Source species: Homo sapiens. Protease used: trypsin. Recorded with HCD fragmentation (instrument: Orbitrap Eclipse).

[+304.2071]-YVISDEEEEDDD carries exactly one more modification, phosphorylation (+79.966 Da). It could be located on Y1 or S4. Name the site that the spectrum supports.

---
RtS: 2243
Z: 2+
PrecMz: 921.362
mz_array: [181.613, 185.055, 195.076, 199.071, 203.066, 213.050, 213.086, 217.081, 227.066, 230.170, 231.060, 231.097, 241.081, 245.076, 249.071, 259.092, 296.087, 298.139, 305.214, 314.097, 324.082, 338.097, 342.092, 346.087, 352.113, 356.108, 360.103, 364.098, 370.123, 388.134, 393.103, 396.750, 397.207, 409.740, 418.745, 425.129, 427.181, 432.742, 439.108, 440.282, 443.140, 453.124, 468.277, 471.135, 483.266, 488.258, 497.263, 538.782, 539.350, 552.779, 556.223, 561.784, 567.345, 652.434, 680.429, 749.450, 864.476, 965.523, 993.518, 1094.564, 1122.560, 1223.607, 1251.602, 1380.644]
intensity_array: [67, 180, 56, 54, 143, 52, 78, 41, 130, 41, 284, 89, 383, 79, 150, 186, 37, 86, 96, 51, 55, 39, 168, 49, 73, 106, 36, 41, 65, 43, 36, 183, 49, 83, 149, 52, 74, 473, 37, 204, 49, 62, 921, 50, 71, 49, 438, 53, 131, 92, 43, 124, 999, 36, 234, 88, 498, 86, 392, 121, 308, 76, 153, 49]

b1 at 468.277, b2 at 567.345 and b3 at 680.429 can be explained by S4 but not by Y1. Modified at S4: [+304.2071]-YVIS[+79.9663]DEEEEDDD.

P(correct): 0.99
Peak identities:
217.081 internal DE-28
227.066 internal DE-18
231.060 y2-18
231.097 internal EE-28
241.081 internal EE-18
245.076 internal DE
249.071 y2
259.092 internal EE
305.214 cleaved tag
342.092 internal EDD-18
346.087 y3-18
360.103 internal EDD
364.098 y3
370.123 internal EEE-18
388.134 internal EEE
440.282 a1
468.277 b1
539.350 a2
567.345 b2
652.434 a3
680.429 b3
749.450 b4-98
864.476 b5-98
993.518 b6-98
1122.560 b7-98
1251.602 b8-98
1380.644 b9-98